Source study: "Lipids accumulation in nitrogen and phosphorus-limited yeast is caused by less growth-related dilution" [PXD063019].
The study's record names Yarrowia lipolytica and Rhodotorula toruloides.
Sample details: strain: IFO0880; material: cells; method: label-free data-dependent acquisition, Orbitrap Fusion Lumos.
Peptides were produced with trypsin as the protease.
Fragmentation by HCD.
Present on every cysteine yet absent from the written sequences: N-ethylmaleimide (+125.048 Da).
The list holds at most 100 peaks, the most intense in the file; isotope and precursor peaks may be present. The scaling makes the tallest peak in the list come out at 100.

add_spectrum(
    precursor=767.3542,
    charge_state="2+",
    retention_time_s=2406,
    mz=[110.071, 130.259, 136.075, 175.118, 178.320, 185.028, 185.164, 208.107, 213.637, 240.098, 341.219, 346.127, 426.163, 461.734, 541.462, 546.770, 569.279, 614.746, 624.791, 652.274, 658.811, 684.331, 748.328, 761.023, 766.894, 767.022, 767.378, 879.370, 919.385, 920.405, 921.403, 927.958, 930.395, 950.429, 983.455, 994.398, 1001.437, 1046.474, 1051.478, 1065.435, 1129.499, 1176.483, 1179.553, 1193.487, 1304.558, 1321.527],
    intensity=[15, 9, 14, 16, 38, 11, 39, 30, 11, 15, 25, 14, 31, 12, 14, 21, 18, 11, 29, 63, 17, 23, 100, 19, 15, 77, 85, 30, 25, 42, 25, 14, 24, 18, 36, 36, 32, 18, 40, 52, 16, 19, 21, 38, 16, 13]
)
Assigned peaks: 175.118 y1+ | 185.164 a2+ | 341.219 b3+ | 652.274 y11-H2O++ | 684.331 y6-CH4SO+ | 748.328 y6+ | 879.370 y7+ | 930.395 y8-CH4SO+ | 994.398 y8+ | 1001.437 y9-CH4SO+ | 1065.435 y9+ | 1129.499 y10-CH4SO+ | 1193.487 y10+
Best match: IVQQADMPDVM[+15.9949]DR
Assignment confidence: 99%
Modifications: oxidation on M11
Chemical formula: C62H104N18O23S2
Calculated mass: 1532.6963 Da
Error: -1.6 ppm
Matched intensity: 38%
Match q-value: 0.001
Order not fixed by the main ion series: I1-Q3, P8-D12